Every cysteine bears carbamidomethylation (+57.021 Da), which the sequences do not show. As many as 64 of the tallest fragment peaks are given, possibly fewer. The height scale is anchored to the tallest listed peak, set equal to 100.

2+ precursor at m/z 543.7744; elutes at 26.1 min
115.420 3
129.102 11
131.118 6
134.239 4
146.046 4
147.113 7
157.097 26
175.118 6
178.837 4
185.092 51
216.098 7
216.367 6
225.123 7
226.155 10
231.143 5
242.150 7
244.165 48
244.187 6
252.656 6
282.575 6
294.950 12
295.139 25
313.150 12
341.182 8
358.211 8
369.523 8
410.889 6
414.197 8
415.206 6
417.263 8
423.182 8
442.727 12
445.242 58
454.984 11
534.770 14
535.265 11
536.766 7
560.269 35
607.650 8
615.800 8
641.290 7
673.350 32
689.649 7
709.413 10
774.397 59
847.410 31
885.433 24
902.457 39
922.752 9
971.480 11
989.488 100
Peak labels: y(1) +K at 147.113, y(2) +P at 244.165, y(3) +N at 358.211, y(4) +S at 445.242, y(5) +D at 560.269, y(6) +L at 673.350, y(7) +T at 774.397, y(8) +Q at 902.457, y(9) +S at 989.488, b(2) +PS at 185.092, b(3) +Q at 313.150, b(4) +T at 414.197, y(1)-H2O at 129.102, y(2)-H2O at 226.155, y(3)-NH3 at 341.182, y(8)-NH3 at 885.433, y(8)-H2O++ at 442.727, y(9)-H2O at 971.480, b(3)-H2O at 295.139, a(2) at 157.097, prec-H2O++ at 534.770, prec-NH3++ at 535.265, int SQ at 216.098
Peptide call: PSQTLDSNPK
Posterior probability: 0.99
Elemental formula: C45H75N13O18; Monoisotopic mass: 1085.5353 Da; Share of listed intensity explained: 74%; Bond coverage: 9 of 9; Source protein: Protein TESPA1 (TESPA1, A2RU30); Protein positions: 378-387; Protein's organism: Homo sapiens; Residues whose order the peaks leave open: none

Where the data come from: The sample under study is from Homo sapiens. Precursor fragmentation: HCD.